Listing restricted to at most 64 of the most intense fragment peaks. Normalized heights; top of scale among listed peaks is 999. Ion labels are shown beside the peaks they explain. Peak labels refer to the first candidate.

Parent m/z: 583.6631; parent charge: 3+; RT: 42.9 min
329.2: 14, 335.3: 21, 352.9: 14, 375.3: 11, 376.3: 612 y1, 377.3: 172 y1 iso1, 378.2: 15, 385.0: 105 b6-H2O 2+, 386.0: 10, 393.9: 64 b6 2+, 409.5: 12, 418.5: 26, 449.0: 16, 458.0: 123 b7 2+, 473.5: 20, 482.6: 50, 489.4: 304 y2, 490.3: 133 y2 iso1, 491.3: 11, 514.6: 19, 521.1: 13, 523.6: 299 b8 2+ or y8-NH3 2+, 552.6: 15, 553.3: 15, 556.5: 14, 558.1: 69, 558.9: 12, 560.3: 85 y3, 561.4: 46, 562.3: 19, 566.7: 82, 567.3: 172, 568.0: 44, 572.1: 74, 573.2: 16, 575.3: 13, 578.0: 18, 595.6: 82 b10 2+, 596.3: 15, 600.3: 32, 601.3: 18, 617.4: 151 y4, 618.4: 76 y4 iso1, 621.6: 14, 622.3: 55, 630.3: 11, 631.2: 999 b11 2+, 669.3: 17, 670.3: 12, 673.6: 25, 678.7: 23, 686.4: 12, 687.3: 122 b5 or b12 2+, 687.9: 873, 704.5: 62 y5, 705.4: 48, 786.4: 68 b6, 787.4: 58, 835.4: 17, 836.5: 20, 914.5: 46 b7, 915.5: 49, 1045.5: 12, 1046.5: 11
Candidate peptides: {"(+229.16)-GQGQSVQMSGAIK(+229.16)": "high, 99%"}
Modified residues: a TMT 6/10/11-plex tag on the N-terminus and a TMT 6/10/11-plex tag on K13
Error: +1.0 ppm
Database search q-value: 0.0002
Protein: TBC1 domain family member 5 (TBC1D5, Q92609)
Protein positions: 685-697
Neutral mass: 1747.967 Da
Residues the ladder does not order: G1-V6

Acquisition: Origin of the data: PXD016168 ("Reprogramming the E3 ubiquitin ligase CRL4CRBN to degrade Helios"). Sample origin: Homo sapiens. Conditions of this sample: run type: fraction series; strain: Jurkat; material: cells; health: T-cell acute lymphoblastic leukemia cell line; time: 4 hours; tmt channels: vehicle (DMSO) x3, ALV1 1 µM, ALV2 1 µM; fraction: 5. Protease: trypsin. Fragmentation by CID; spectra measured on Orbitrap Fusion Lumos. Low-resolution MS/MS; allow 0.5 m/z on fragment masses.